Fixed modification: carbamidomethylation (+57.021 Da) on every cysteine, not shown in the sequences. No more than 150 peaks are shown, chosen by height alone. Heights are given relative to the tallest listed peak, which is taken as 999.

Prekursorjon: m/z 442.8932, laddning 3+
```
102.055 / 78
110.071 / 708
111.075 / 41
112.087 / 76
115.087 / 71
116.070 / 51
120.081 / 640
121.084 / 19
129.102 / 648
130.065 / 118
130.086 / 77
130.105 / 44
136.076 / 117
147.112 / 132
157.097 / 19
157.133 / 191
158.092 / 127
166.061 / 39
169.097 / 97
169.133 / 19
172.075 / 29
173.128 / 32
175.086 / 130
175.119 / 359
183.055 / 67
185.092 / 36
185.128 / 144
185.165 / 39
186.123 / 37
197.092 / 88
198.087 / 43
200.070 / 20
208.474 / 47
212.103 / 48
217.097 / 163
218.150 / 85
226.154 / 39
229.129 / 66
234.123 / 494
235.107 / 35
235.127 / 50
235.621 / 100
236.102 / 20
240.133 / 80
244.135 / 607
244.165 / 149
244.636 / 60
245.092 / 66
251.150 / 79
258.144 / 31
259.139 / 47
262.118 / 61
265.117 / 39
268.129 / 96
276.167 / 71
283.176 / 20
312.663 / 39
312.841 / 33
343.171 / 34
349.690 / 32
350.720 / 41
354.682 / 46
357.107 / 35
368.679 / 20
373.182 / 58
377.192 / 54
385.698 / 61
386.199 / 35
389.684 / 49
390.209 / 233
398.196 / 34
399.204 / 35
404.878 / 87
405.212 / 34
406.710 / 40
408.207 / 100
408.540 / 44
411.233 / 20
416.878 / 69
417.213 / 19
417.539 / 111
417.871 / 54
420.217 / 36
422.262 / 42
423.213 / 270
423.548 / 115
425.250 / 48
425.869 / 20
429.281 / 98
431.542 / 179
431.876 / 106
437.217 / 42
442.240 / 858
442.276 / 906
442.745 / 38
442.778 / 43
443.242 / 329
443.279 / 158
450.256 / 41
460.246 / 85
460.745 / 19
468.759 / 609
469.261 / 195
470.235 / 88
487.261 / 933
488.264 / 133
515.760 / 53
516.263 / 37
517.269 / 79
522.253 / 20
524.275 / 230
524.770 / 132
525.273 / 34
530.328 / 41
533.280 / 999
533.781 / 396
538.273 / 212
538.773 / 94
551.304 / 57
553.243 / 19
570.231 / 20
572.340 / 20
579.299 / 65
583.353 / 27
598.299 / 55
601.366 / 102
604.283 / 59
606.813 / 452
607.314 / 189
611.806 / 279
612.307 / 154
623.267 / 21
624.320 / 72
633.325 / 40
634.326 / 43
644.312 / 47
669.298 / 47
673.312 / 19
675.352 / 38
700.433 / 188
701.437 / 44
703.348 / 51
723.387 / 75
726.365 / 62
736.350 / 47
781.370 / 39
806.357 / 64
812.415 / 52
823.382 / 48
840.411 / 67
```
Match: NFEGRVHPNTR [99%]
Calculated monoisotopic mass: 1325.6589 Da; Precursor mass error: -0.8 ppm; Explained intensity: 54%; Bonds covered: 9 of 10; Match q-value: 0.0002; Protein: Cytoplasmic aconitate hydratase (ACO1, P21399); Organism: Homo sapiens; Observed mass: 1325.658 Da; Order not shown by the fragments: G4-R5
Explained peaks: E immonium (102.055), H immonium (110.071), H immonium 13C (111.075), R-NH3 immonium (112.087), F immonium (120.081), F immonium 13C (121.084), y1-NH3 (158.092), y1 (175.119), PN internal (212.103), a2 (234.123), a2 13C (235.127), y4-NH3++ (235.621), y4++ (244.135), y4++ 13C (244.636), b2-NH3 (245.092), y2-NH3 (259.139), b2 (262.118), y2 (276.167), y5++ (312.663), y8+++ (312.841), b6-H2O++ (343.171), y3-NH3 (373.182), y3 (390.209), y10+++ (404.878), y10+++ 13C (405.212), prec-NH3+++ (437.217), EGRV internal (442.240), GRVH internal (450.256), y8-NH3++ (460.246), y8-NH3++ 13C (460.745), y8++ (468.759), y8++ 13C (469.261), y4-NH3 (470.235), y4 (487.261), y4 13C (488.264), y9-H2O++ (524.275), y9-NH3++ (524.770), y9-NH3++ 13C (525.273), y9++ (533.280), y9++ 13C (533.781), y10-NH3++ (598.299), b5 (604.283), y10++ (606.813), y10++ 13C (607.314), y5 (624.320), a6 (675.352), b6 (703.348), y6 (723.387), a7 (812.415), b7-NH3 (823.382), b7 (840.411)

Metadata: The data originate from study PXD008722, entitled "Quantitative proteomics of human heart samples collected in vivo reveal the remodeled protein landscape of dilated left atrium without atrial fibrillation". Organism of origin: Homo sapiens. Sample details: material: right atrium biopsy; clinical group: mitral valve regurgitation; fraction: 12. The proteins had been digested by trypsin. The spectra come from Q Exactive, and fragmentation was by HCD.